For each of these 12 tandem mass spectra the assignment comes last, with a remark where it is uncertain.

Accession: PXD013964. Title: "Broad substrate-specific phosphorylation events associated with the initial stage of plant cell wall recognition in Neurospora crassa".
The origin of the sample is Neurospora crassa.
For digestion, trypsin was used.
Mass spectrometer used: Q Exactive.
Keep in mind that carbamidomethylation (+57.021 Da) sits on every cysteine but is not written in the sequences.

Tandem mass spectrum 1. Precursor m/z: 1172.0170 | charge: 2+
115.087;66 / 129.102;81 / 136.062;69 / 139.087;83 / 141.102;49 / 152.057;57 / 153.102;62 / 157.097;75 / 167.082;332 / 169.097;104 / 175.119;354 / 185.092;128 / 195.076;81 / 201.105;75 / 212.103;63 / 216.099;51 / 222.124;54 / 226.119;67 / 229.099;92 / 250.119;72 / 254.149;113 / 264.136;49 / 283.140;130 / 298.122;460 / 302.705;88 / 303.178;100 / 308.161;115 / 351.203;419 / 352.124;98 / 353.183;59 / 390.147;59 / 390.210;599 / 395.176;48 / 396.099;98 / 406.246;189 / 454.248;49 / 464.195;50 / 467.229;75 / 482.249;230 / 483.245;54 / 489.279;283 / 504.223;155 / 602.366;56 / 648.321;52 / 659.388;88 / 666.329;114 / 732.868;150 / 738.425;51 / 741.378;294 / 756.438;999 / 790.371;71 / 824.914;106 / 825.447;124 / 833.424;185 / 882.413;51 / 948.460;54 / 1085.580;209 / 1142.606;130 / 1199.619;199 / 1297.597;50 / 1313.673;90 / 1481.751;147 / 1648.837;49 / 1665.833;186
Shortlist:
#1 AIS(+79.97)PMPSPANGGPYS(+79.97)PGLVSQR (99%)
Modified residues: phosphorylation on S3 and phosphorylation on S15; Error: +1.2 ppm; Share of listed intensity explained: 72%
Peak labels: [(141.102, "int. PA-CO"), (157.097, "int. PS-CO"), (167.082, "int. PS-H2O"), (169.097, "int. PA"), (175.119, "y1"), (185.092, "int. PS"), (201.105, "int. PM-CO"), (212.103, "int. GGP"), (216.099, "int. SQ"), (229.099, "int. PM"), (254.149, "b3-H3PO4"), (283.140, "int. PAN"), (303.178, "y2"), (351.203, "b4-H3PO4"), (352.124, "b3"), (353.183, "int. PSPA"), (390.210, "y3"), (396.099, "int. S(+79.97)PM"), (467.229, "int. PSPAN"), (482.249, "b5-H3PO4"), (489.279, "y4"), (602.366, "y5"), (659.388, "y6"), (666.329, "b7-H3PO4"), (738.425, "y7-H2O"), (741.378, "y15-H3PO4²⁺"), (756.438, "y7"), (790.371, "y15²⁺"), (833.424, "y17-H3PO4²⁺"), (882.413, "y17²⁺"), (948.460, "b10-H3PO4"), (1085.580, "y10-H3PO4"), (1142.606, "y11-H3PO4"), (1199.619, "y12-H3PO4"), (1297.597, "y12"), (1313.673, "y13-H3PO4"), (1481.751, "y15-H3PO4"), (1665.833, "y17-H3PO4")]

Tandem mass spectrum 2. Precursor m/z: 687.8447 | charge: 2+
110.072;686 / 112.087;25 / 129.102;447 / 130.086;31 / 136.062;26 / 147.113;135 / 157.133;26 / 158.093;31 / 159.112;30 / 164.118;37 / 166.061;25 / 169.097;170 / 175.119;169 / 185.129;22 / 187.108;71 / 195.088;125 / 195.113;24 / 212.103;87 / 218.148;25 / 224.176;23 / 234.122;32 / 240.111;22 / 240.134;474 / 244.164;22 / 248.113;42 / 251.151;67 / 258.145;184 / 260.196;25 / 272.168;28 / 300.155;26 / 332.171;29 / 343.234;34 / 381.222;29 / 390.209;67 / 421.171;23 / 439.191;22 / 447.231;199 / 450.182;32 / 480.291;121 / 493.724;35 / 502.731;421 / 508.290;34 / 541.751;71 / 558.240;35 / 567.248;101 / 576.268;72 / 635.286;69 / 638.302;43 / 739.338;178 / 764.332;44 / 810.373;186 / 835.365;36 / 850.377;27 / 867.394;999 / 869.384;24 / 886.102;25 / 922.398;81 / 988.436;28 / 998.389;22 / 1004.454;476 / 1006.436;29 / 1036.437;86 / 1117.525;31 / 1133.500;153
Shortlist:
#1 VSALHGAYEGQSR (99%)
Modified residues: none; Error: +4.4 ppm; Share of listed intensity explained: 71%
Peak labels: [(110.072, "Imm-H"), (112.087, "Imm-R-NH3"), (157.133, "int. AL-CO"), (158.093, "y1-NH3"), (159.112, "a2"), (169.097, "b2-H2O"), (175.119, "y1"), (185.129, "int. AL"), (187.108, "b2"), (195.088, "int. HG"), (240.134, "b3-H2O"), (251.151, "int. LH"), (258.145, "b3"), (390.209, "y3"), (421.171, "int. GAYE"), (447.231, "y4"), (480.291, "a5"), (493.724, "y9-H2O²⁺"), (502.731, "y9²⁺"), (508.290, "b5"), (576.268, "y5"), (638.302, "y12²⁺"), (739.338, "y6"), (810.373, "y7"), (850.377, "y8-NH3"), (867.394, "y8"), (1004.454, "y9")]

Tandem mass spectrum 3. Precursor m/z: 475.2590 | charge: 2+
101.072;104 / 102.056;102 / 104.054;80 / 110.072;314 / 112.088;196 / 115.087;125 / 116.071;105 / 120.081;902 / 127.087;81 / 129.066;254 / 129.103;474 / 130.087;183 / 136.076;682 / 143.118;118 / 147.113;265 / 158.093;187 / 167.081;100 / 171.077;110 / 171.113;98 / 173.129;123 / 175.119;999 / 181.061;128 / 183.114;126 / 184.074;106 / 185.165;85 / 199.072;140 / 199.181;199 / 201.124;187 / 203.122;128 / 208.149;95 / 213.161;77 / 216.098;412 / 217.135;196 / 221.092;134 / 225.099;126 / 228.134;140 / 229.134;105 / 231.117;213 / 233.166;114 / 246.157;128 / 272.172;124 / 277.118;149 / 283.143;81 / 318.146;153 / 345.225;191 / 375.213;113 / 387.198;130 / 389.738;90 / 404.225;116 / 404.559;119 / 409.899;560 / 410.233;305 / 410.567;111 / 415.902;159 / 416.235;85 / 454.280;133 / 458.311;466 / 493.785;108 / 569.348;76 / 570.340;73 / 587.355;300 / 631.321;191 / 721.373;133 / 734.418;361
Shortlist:
#1 TNFELVAR (99%)
Modified residues: none; Error: +0.6 ppm; Share of listed intensity explained: 36%
Peak labels: [(102.056, "Imm-E"), (112.088, "Imm-R-NH3"), (120.081, "Imm-F"), (158.093, "y1-NH3"), (175.119, "y1"), (199.072, "b2-NH3"), (216.098, "b2"), (229.134, "y2-NH3"), (246.157, "y2"), (345.225, "y3"), (458.311, "y4"), (569.348, "y5-H2O"), (587.355, "y5"), (734.418, "y6")]

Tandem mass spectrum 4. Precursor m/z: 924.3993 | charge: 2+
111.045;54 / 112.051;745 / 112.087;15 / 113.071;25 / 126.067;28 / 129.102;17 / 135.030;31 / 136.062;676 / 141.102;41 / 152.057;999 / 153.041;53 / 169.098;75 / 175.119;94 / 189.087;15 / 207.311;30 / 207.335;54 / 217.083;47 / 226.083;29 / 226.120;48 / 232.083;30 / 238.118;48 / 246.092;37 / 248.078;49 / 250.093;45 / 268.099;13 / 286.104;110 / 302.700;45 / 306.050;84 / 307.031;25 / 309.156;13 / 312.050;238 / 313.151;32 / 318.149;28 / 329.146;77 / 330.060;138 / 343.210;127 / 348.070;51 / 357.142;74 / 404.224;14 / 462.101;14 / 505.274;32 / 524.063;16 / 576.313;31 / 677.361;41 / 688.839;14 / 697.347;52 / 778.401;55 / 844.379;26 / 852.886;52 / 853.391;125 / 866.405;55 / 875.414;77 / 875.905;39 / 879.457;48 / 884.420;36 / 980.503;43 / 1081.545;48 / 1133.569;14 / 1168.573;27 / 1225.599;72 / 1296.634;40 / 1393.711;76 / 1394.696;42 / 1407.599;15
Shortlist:
#1 SES(+79.97)APAGSTTTTTATTQR (80%)
#2 S(+79.97)ESAPAGSTTTTTATTQR (10%)
Peak labels, assuming the first: [(112.087, "Imm-R-NH3"), (175.119, "y1"), (189.087, "a2"), (217.083, "b2"), (286.104, "b3-H3PO4"), (357.142, "b4-H3PO4"), (404.224, "y3"), (505.274, "y4"), (576.313, "y5"), (677.361, "y6"), (688.839, "y14-NH3²⁺"), (697.347, "y14²⁺"), (778.401, "y7"), (875.414, "prec-H3PO4²⁺"), (879.457, "y8"), (980.503, "y9"), (1081.545, "y10"), (1168.573, "y11"), (1225.599, "y12"), (1296.634, "y13"), (1393.711, "y14")]

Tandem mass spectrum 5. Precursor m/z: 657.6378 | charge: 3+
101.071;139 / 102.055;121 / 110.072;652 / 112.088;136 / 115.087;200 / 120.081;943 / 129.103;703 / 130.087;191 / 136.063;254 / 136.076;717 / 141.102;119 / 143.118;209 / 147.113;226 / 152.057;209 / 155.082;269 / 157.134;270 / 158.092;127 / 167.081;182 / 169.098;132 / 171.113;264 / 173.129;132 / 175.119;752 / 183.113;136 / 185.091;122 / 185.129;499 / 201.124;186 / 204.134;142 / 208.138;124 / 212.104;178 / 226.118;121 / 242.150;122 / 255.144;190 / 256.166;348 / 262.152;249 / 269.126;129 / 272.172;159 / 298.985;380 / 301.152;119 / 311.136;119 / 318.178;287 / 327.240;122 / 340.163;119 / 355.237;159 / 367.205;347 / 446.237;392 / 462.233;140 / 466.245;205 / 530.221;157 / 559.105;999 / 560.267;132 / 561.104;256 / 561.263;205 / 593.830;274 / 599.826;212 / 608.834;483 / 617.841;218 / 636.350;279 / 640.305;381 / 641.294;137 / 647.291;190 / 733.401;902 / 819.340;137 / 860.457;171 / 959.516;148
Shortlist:
#1 S(+79.97)GHSSASGSSLSLPGLSFGR (25%)
#2 SGHSS(+79.97)ASGSSLSLPGLSFGR (10%)
#3 SGHS(+79.97)SASGSSLSLPGLSFGR (5%)
#4 SGHSSAS(+79.97)GSSLSLPGLSFGR (5%)
#5 something else (55%)
Peak labels, assuming the first: [(110.072, "Imm-H"), (112.088, "Imm-R-NH3"), (120.081, "Imm-F"), (158.092, "y1-NH3"), (175.119, "y1"), (367.205, "y7²⁺"), (466.245, "y4"), (636.350, "y6"), (733.401, "y7")]

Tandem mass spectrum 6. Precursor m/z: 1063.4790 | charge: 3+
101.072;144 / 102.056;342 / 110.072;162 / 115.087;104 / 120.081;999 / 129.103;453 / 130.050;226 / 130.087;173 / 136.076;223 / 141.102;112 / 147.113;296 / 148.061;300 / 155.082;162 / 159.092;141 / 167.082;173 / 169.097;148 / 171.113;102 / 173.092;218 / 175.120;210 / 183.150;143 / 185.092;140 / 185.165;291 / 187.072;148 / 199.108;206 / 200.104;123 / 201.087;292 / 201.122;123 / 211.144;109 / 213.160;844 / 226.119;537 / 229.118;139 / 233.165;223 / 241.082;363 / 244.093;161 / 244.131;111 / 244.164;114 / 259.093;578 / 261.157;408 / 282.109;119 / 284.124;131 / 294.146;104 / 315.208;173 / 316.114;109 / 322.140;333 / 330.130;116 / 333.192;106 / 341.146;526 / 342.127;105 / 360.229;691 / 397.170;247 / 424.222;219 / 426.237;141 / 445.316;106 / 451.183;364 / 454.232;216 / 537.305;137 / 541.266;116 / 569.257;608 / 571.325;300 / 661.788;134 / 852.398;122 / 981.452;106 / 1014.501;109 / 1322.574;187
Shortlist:
#1 LVFIPQDIDPS(+79.97)FPTSEPEDEGEELYNK (40%)
#2 LVFIPQDIDPSFPTS(+79.97)EPEDEGEELYNK (30%)
#3 LVFIPQDIDPSFPT(+79.97)SEPEDEGEELYNK (20%)
Peak labels, assuming the first: [(101.072, "Imm-Q"), (102.056, "Imm-E"), (120.081, "Imm-F"), (129.103, "y1-H2O"), (130.087, "y1-NH3"), (136.076, "Imm-Y"), (147.113, "y1"), (185.165, "a2"), (213.160, "b2"), (244.131, "y2-NH3"), (261.157, "y2"), (316.114, "int. EGE"), (341.146, "int. PQD"), (342.127, "int. PED"), (360.229, "b3"), (424.222, "y3"), (454.232, "int. IPQD"), (537.305, "y4"), (569.257, "int. PQDID"), (661.788, "y11²⁺"), (981.452, "y8"), (1322.574, "y11")]

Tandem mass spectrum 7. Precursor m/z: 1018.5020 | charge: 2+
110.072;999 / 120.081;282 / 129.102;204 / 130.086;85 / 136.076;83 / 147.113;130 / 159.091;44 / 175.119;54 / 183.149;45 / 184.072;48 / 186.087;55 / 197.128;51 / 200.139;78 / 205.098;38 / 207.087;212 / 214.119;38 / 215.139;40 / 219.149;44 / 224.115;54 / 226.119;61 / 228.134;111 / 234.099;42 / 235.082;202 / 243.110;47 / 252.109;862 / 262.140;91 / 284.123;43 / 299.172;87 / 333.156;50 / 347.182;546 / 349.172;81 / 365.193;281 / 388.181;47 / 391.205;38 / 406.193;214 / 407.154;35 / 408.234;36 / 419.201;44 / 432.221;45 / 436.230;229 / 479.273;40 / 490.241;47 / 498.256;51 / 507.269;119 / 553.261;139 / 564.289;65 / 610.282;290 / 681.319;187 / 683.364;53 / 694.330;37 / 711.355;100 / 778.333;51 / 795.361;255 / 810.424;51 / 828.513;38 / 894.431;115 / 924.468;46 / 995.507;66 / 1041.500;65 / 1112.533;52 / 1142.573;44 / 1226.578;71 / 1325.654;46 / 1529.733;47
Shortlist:
#1 HNLAAGFVNAFVNAGFGSDK (99%)
Modified residues: none; Error: -0.8 ppm; Share of listed intensity explained: 90%
Peak labels: [(110.072, "Imm-H"), (120.081, "Imm-F"), (129.102, "y1-H2O"), (130.086, "y1-NH3"), (147.113, "y1"), (186.087, "int. NA"), (200.139, "int. NL-CO"), (205.098, "int. GF"), (214.119, "int. VN"), (224.115, "a2"), (228.134, "int. NL"), (234.099, "b2-H2O"), (235.082, "b2-NH3"), (243.110, "int. NAG"), (252.109, "b2"), (262.140, "y2"), (299.172, "int. NLA"), (333.156, "int. NAF"), (347.182, "b3-H2O"), (349.172, "y3"), (365.193, "b3"), (388.181, "y4-H2O"), (406.193, "y4"), (407.154, "int. FGSD"), (408.234, "a4"), (419.201, "b4-NH3"), (432.221, "int. FVNA"), (436.230, "b4"), (479.273, "a5"), (490.241, "b5-NH3"), (498.256, "b10²⁺"), (507.269, "b5"), (553.261, "y5"), (564.289, "b6"), (610.282, "y6"), (681.319, "y7"), (683.364, "a7"), (694.330, "b7-NH3"), (711.355, "b7"), (778.333, "y8-NH3"), (795.361, "y8"), (810.424, "b8"), (894.431, "y9"), (924.468, "b9"), (995.507, "b10"), (1041.500, "y10"), (1112.533, "y11"), (1142.573, "b11"), (1226.578, "y12"), (1325.654, "y13"), (1529.733, "y15")]

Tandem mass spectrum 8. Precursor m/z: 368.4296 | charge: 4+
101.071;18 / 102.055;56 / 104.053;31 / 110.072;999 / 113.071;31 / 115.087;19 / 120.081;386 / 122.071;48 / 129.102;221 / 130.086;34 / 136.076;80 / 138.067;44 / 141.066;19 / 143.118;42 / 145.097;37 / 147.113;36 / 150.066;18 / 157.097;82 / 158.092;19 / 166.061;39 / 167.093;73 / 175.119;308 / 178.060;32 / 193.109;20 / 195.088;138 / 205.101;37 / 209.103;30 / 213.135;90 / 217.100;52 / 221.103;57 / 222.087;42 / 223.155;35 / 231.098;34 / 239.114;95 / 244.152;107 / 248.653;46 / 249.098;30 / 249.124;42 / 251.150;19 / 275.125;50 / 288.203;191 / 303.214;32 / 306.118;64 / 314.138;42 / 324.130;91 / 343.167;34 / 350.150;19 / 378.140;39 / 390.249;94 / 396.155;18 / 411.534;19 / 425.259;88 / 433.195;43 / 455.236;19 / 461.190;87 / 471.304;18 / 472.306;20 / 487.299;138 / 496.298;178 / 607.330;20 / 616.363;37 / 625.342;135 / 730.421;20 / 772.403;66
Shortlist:
#1 THHGEHFEAHIR (99%)
Modified residues: none; Error: -1.3 ppm; Share of listed intensity explained: 69%
Peak labels: [(102.055, "Imm-E"), (110.072, "Imm-H"), (120.081, "Imm-F"), (158.092, "y1-NH3"), (167.093, "int. HG-CO"), (175.119, "y1"), (195.088, "int. HG"), (209.103, "int. AH"), (213.135, "y3²⁺"), (217.100, "b4²⁺"), (221.103, "b2-H2O"), (223.155, "int. HI-CO"), (239.114, "b2"), (248.653, "y4²⁺"), (251.150, "int. HI"), (275.125, "int. HH"), (288.203, "y2"), (306.118, "int. HGE-H2O"), (324.130, "int. HGE"), (343.167, "y11⁴⁺"), (350.150, "b6²⁺"), (411.534, "y10³⁺"), (425.259, "y3"), (433.195, "b4"), (455.236, "y7²⁺"), (461.190, "int. HHGE"), (496.298, "y4"), (607.330, "y5-H2O"), (625.342, "y5"), (772.403, "y6")]

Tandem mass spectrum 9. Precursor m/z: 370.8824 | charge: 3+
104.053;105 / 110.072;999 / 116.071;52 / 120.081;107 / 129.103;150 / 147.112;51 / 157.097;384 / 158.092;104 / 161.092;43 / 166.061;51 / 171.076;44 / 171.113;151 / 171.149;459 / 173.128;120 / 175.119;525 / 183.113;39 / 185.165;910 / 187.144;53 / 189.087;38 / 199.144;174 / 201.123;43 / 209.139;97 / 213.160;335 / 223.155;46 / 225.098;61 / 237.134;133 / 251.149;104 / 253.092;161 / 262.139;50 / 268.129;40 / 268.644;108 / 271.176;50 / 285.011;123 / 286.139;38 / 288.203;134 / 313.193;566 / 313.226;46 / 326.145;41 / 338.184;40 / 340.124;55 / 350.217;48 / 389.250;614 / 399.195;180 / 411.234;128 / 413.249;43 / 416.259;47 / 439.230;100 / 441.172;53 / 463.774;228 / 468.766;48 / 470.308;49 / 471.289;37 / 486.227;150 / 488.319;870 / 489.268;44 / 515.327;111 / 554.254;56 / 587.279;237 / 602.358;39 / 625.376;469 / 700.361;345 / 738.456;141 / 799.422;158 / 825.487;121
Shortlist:
#1 SPTSLHVTLR (99%)
Modified residues: none; Error: +5.4 ppm; Share of listed intensity explained: 57%
Peak labels: [(110.072, "Imm-H"), (157.097, "a2"), (158.092, "y1-NH3"), (161.092, "int. TS-CO"), (171.076, "int. TS-H2O"), (173.128, "int. SL-CO"), (175.119, "y1"), (183.113, "int. SL-H2O"), (189.087, "int. TS"), (201.123, "int. SL"), (209.139, "int. HV-CO"), (223.155, "int. LH-CO"), (237.134, "int. HV"), (251.149, "int. LH"), (268.129, "b3-H2O"), (271.176, "y2-NH3"), (286.139, "b3"), (288.203, "y2"), (313.193, "y5²⁺"), (338.184, "int. SLH"), (350.217, "int. LHV"), (389.250, "y3"), (413.249, "y7²⁺"), (439.230, "int. TSLH"), (463.774, "y8²⁺"), (468.766, "b9²⁺"), (470.308, "y4-H2O"), (471.289, "y4-NH3"), (488.319, "y4"), (625.376, "y5"), (738.456, "y6"), (825.487, "y7")]

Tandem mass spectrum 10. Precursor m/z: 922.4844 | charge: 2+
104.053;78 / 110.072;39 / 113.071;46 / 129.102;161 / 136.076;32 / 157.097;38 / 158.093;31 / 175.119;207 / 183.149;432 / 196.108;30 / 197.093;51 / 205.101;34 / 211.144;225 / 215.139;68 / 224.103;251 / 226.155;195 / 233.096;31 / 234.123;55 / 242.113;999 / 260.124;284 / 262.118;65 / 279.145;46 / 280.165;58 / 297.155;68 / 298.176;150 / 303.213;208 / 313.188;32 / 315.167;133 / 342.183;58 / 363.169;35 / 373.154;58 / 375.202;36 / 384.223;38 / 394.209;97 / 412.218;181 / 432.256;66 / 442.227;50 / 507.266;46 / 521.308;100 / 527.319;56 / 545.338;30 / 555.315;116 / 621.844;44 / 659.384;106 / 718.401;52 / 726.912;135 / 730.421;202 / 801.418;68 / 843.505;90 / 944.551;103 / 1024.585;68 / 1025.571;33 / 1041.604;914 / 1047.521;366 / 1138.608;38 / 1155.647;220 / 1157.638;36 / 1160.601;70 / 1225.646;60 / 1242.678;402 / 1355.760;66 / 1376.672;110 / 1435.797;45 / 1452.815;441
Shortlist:
#1 EIPKSELPSNIEGGAFR (90%)
Modified residues: none; Error: +3.6 ppm; Share of listed intensity explained: 13%
Peak labels: [(158.093, "y1-NH3"), (175.119, "y1"), (215.139, "a2"), (507.266, "y5"), (527.319, "a5"), (555.315, "b5"), (801.418, "y15²⁺"), (1047.521, "y10"), (1160.601, "y11"), (1376.672, "y13")]

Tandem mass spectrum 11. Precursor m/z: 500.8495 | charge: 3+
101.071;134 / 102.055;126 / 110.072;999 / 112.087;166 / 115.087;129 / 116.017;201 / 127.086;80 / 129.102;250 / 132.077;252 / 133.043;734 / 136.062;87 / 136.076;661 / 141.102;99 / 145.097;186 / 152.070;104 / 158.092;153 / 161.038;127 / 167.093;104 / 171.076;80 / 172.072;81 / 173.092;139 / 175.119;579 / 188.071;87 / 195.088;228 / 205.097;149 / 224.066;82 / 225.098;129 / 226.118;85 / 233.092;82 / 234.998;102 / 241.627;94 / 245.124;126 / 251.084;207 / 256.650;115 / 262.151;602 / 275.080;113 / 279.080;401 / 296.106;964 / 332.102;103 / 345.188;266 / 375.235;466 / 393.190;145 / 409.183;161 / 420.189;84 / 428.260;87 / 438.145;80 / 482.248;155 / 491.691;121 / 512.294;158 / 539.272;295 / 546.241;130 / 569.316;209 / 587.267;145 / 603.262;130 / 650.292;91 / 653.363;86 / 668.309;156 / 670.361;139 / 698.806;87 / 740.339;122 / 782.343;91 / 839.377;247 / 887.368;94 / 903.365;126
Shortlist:
#1 CYNCGNEGHM(+15.99)SR (98%)
Modified residues: oxidation on M10; Error: -4.9 ppm; Share of listed intensity explained: 56%
Peak labels: [(102.055, "Imm-E"), (110.072, "Imm-H"), (112.087, "Imm-R-NH3"), (133.043, "a1"), (136.076, "Imm-Y"), (158.092, "y1-NH3"), (167.093, "int. GH-CO"), (172.072, "int. GN"), (175.119, "y1"), (195.088, "int. GH"), (205.097, "y3²⁺"), (245.124, "y2-NH3"), (262.151, "y2"), (275.080, "int. NC"), (296.106, "a2"), (332.102, "int. NCG"), (345.188, "y3-CH4SO"), (409.183, "y3"), (438.145, "b3"), (482.248, "y4-CH4SO"), (546.241, "y4"), (603.262, "y5"), (668.309, "y6-CH4SO"), (839.377, "y8-CH4SO"), (903.365, "y8")]

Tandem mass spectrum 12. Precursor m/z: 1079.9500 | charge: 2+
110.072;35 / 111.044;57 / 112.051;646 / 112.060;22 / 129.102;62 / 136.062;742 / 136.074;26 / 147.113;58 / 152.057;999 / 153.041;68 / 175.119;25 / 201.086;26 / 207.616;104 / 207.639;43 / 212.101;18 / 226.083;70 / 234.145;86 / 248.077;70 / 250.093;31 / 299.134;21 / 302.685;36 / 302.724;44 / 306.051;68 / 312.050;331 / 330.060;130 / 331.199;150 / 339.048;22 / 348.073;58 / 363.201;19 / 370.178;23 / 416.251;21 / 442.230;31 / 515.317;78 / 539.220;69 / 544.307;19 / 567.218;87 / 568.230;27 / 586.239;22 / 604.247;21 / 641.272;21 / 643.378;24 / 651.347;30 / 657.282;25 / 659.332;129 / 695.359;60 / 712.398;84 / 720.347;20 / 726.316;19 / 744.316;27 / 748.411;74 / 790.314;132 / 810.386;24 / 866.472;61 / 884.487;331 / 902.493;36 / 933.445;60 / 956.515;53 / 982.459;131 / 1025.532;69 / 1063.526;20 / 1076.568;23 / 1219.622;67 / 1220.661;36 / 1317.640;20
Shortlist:
#1 AESSASAAS(+79.97)PPS(+79.97)PTVAQEPSK (40%)
#2 AESS(+79.97)ASAASPPS(+79.97)PTVAQEPSK (20%)
#3 AES(+79.97)SASAASPPS(+79.97)PTVAQEPSK (20%)
#4 AESSAS(+79.97)AASPPS(+79.97)PTVAQEPSK (10%)
#5 something else (10%)
Peak labels, assuming the first: [(129.102, "y1-H2O"), (147.113, "y1"), (201.086, "b2"), (234.145, "y2"), (331.199, "y3"), (442.230, "y4-H2O"), (586.239, "b7-H2O"), (604.247, "b7"), (657.282, "b8-H2O"), (659.332, "y6"), (744.316, "b9-H3PO4"), (956.515, "y9"), (1025.532, "y10-H3PO4"), (1219.622, "y12-H3PO4")]